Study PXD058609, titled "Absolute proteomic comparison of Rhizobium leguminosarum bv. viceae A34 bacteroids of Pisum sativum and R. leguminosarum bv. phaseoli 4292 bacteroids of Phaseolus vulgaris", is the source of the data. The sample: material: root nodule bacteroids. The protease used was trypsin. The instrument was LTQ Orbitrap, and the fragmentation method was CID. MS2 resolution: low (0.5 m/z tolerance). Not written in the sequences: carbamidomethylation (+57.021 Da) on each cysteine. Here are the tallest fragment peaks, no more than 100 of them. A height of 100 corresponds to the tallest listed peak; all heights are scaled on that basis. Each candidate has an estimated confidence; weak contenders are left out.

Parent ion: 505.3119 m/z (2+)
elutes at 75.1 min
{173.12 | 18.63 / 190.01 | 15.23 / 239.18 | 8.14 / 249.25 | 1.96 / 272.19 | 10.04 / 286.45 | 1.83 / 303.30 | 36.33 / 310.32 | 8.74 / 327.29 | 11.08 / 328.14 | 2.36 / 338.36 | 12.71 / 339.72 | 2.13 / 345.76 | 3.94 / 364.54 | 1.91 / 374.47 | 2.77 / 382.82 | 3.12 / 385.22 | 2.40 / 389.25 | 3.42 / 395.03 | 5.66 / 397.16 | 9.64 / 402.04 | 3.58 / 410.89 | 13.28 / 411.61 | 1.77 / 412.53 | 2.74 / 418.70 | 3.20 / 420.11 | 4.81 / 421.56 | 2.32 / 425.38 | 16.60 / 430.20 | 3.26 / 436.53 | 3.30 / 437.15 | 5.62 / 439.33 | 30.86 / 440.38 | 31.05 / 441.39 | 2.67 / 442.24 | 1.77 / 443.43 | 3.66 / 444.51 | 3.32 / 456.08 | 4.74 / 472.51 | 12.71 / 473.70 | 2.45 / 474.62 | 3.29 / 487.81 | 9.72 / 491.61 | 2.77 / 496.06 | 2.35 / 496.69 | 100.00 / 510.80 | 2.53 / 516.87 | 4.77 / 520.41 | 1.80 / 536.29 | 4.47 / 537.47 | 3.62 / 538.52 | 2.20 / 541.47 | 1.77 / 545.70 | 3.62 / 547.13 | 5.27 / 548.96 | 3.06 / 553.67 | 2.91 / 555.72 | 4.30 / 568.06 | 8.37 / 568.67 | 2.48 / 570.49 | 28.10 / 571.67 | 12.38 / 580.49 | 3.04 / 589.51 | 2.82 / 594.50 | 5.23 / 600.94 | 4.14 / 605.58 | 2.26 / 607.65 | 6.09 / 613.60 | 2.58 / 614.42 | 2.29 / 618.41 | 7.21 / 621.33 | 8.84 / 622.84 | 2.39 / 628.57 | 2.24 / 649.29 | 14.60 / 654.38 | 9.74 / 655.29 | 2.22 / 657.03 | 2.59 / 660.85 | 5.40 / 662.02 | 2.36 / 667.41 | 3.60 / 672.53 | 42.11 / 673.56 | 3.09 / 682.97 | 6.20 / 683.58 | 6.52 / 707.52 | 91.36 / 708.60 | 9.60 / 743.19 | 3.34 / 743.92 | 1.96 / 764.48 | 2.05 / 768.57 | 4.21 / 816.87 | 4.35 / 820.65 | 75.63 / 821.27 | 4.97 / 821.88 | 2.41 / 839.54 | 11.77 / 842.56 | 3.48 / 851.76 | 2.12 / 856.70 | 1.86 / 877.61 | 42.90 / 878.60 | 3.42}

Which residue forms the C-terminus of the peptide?
Asparagine (N)

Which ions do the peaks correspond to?
190.01 = y2 +GN; 303.30 = y3 +L; 570.49 = y6 +PGI; 839.54 = y8 +RL; 327.29 = b3 +GLR; 440.38 = b4 +L; 594.50 = b6 +PG; 707.52 = b7 +I; 820.65 = b8 +L; 410.89 = b8++; 877.61 = b9 +G; 439.33 = b9++; 173.12 = y2-NH3; 310.32 = b3-NH3; 520.41 = b5-NH3; 496.69 = precursor-H2O++; 441.39 = b4 isotope; 571.67 = y6 isotope; 708.60 = b7 isotope; 878.60 = b9 isotope

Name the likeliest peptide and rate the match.
- GLRLPGILGN (confidence 99%)

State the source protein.
Urocanate hydratase (hutU, A0A8I2GTU9, Rhizobium leguminosarum), residues 548 to 557.

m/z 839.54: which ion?
Ion y8 is the peak at m/z 839.54: the last 8 residues (RLPGILGN), charge 1+.